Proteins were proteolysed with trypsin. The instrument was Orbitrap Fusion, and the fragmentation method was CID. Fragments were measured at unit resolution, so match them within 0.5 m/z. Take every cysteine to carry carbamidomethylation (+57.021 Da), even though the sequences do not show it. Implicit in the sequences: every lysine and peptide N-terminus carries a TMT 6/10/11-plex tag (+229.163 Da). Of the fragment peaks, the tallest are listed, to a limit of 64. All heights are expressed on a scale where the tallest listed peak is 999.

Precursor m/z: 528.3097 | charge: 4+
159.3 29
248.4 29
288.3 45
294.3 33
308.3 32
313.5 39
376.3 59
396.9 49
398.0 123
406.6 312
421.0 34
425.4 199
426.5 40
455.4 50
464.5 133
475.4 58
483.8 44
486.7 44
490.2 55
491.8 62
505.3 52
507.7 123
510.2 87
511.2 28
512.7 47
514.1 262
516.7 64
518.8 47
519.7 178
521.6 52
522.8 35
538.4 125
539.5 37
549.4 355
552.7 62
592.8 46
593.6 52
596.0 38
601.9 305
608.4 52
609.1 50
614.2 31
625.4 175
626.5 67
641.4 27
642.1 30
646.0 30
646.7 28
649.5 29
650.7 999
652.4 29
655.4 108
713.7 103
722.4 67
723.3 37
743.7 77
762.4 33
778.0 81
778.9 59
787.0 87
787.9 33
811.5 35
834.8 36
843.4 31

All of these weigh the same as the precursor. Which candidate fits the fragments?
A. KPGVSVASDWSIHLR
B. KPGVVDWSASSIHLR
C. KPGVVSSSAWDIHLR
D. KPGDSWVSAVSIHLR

A: KPGVSVASDWSIHLR.

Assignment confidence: 0.99
What each peak is: 288.3 y2, 425.4 y3, 538.4 y4, 625.4 y5, 811.5 y6, 406.6 y6++, 507.7 y8++, 514.1 b6++, 549.4 b7++, 650.7 b9++, 787.0 b11++, 778.0 b11-H2O++, 713.7 a3 or y13++, 159.3 imm(W), 426.5 y3 isotope, 539.5 y4 isotope, 626.5 y5 isotope